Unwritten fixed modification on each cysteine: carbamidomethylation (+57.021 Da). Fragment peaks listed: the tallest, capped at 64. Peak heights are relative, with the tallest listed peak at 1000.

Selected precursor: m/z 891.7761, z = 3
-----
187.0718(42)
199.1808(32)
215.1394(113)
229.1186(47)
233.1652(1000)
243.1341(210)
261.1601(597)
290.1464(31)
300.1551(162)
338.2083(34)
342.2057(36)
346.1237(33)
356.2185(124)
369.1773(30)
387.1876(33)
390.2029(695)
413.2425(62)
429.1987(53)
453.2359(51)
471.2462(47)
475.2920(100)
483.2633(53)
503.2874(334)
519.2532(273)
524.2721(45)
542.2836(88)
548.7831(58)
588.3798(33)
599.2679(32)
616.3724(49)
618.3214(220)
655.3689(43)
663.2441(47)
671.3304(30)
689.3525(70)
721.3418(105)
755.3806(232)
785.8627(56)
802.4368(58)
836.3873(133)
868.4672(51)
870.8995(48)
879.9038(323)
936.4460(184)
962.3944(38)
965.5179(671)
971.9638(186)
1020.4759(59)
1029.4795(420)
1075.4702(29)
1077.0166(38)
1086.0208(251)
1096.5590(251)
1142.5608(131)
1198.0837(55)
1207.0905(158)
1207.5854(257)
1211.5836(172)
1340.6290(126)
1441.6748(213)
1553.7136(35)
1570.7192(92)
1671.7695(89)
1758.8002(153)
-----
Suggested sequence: FIELIDALSTETEDMPLHVQTDR (almost certain, 99%)
PTMs: none | Molecular formula: C116H185N29O41S | Calculated mass: 2672.3003 Da | Precursor mass error: +2.3 ppm | Intensity explained: 93% | Backbone bonds with an ion: 19 of 22 | Protein: DNA helicase II (uvrD, A0A6L9JIE3) | Measured neutral mass: 2672.306 Da | Order taken from the database: F1-I2, Q20-T21, D22-R23
Assigned peaks: [(187.0718, "DA internal"), (215.1394, "IE-CO internal"), (229.1186, "ID internal"), (233.1652, "a2"), (243.1341, "IE internal"), (261.1601, "b2"), (290.1464, "y2"), (300.1551, "IDA internal"), (338.2083, "IEL-H2O internal"), (342.2057, "LID internal"), (346.1237, "TED internal"), (356.2185, "IEL internal"), (387.1876, "DALS internal"), (390.2029, "b3"), (413.2425, "LIDA internal"), (471.2462, "ELID internal"), (475.2920, "a4"), (483.2633, "y8²⁺"), (503.2874, "b4"), (519.2532, "y4"), (548.7831, "y9²⁺"), (588.3798, "a5"), (616.3724, "b5"), (618.3214, "y5"), (721.3418, "y12²⁺"), (755.3806, "y6"), (785.8627, "y13²⁺"), (802.4368, "b7"), (836.3873, "y14²⁺"), (868.4672, "y7"), (870.8995, "y15-H2O²⁺"), (879.9038, "y15²⁺"), (936.4460, "y16²⁺"), (965.5179, "y8"), (971.9638, "y17²⁺"), (1020.4759, "y18-H2O²⁺"), (1029.4795, "y18²⁺"), (1077.0166, "y19-H2O²⁺"), (1086.0208, "y19²⁺"), (1096.5590, "y9"), (1142.5608, "y20²⁺"), (1198.0837, "y21-H2O²⁺"), (1207.0905, "y21²⁺"), (1207.5854, "y21²⁺ isotope"), (1211.5836, "y10"), (1340.6290, "y11"), (1441.6748, "y12"), (1570.7192, "y13"), (1671.7695, "y14"), (1758.8002, "y15")]

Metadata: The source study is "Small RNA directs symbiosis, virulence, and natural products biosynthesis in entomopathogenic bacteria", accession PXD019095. Organism of origin: Photorhabdus laumondii. Protein digestion was performed with trypsin. Mass spectrometer used: Q Exactive.